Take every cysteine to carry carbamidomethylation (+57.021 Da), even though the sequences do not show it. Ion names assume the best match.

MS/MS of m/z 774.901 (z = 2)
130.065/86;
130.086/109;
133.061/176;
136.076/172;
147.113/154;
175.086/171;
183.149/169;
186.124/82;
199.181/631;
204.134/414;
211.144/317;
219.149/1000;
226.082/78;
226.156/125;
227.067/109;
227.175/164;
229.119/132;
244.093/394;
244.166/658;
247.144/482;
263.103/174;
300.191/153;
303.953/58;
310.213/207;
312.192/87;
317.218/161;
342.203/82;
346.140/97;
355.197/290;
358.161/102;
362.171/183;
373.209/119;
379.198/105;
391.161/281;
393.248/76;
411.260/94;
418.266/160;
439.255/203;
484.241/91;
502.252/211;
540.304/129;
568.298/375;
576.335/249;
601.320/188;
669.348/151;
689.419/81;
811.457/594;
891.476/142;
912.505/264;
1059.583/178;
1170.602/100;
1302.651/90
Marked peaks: 147.113 = y1 +K, 244.166 = y2 +P, 373.209 = y3 +E, 502.252 = y4 +E, 601.320 = y5 +V, 811.457 = y7 +PL, 912.505 = y8 +T, 1059.583 = y9 +F, 1302.651 = y11 +DQ, 247.144 = b2 +VF, 362.171 = b3 +D, 130.086 = y1-NH3, 226.156 = y2-H2O, 355.197 = y3-H2O, 484.241 = y4-H2O, 1170.602 = y10-NH3, 219.149 = a2, 183.149 = internal PL-CO, 211.144 = internal PL, 229.119 = internal VE, 244.093 = internal DQ, 263.103 = internal FD, 310.213 = internal PLV, 312.192 = internal TPL, 342.203 = internal LVE, 358.161 = internal VEE, 391.161 = internal FDQ, 411.260 = internal TPLV, 439.255 = internal PLVE, 568.298 = internal PLVEE
Suggested sequence: VFDQFTPLVEEPK (confidence 0.99)
Modifications: none
Elemental formula: C73H109N15O22
Calculated monoisotopic mass: 1547.7872 Da
Backbone bonds with an ion: 10 of 12
Protein's organism: Equus caballus
Neutral mass: 1547.787 Da
Order taken from the database: V1-F2, P7-L8

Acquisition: The origin of the sample is Equus caballus. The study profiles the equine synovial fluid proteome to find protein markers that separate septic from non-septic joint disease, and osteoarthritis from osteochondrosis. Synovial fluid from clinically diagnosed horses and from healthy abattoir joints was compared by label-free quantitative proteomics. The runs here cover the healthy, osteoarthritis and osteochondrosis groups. The sample: material: synovial fluid; health: healthy; collection: post mortem, abattoir; extract: ProteoMiner low-abundance protein enrichment, on-bead tryptic digest. Digest: trypsin. Tandem mass spectra were obtained on Q Exactive.